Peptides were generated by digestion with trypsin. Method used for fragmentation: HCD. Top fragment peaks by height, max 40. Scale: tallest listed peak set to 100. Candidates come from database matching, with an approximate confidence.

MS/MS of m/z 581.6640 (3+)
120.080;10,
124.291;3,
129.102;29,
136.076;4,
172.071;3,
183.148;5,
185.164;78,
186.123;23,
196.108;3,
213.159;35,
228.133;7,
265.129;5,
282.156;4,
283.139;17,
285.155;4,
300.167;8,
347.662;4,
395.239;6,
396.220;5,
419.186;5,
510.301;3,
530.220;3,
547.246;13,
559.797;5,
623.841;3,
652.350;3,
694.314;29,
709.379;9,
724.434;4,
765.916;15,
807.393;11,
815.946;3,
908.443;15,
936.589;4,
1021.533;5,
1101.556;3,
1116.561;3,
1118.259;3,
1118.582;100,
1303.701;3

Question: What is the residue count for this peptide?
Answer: A total of 15 residues.

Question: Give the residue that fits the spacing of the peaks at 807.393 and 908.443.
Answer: For a gap of 101.050, the match is threonine (T), with residue mass 101.048.

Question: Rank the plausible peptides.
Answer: LVINGKPITIFQERD - 0.99

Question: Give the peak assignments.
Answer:
mz,ion
120.080,immonium F
172.071,internal-NG
185.164,a(2)
186.123,internal-GK
213.159,b(2)
228.133,internal-IN
285.155,internal-ING
300.167,internal-NGK
347.662,y(5)^2
419.186,y(3)
530.220,y(4)-NH3
547.246,y(4)
559.797,y(9)^2
623.841,y(10)^2
652.350,y(11)^2
694.314,y(5)
709.379,y(12)^2
765.916,y(13)^2
807.393,y(6)
908.443,y(7)
936.589,b(9)
1021.533,y(8)
1101.556,y(9)-NH3
1118.582,y(9)
1303.701,y(11)